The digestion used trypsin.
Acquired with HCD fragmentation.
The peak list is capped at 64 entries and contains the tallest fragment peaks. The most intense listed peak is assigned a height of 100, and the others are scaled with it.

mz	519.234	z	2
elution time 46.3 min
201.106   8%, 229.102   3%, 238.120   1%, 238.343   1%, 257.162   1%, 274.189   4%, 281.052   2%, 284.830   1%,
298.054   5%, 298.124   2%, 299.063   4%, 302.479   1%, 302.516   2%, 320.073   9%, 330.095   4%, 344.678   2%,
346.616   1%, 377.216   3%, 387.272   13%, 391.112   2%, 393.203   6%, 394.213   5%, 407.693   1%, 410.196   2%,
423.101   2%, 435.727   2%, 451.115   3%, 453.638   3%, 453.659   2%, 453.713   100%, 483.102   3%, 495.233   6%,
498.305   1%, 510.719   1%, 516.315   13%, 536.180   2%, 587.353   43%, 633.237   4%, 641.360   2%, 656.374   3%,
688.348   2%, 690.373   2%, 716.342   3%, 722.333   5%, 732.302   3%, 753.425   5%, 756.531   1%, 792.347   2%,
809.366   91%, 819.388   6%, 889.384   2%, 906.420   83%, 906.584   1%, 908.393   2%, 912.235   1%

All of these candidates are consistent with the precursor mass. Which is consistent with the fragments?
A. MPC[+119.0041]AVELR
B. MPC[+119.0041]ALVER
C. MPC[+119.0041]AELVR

The peptide is MPC[+119.0041]AELVR (C).

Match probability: 0.90
Fragment annotation: [(274.19, "y2"), (387.27, "y3"), (516.32, "y4"), (587.35, "y5"), (809.37, "y6"), (906.42, "y7"), (453.71, "y7^2"), (229.10, "b2"), (451.12, "b3"), (257.16, "y2-NH3"), (498.31, "y4-H2O"), (792.35, "y6-NH3"), (201.11, "a2"), (510.72, "parent-NH3^2"), (320.07, "internal PC[+119.0041]"), (391.11, "internal PC[+119.0041]A"), (423.10, "internal C[+119.0041]AE"), (633.24, "internal PC[+119.0041]AEL")]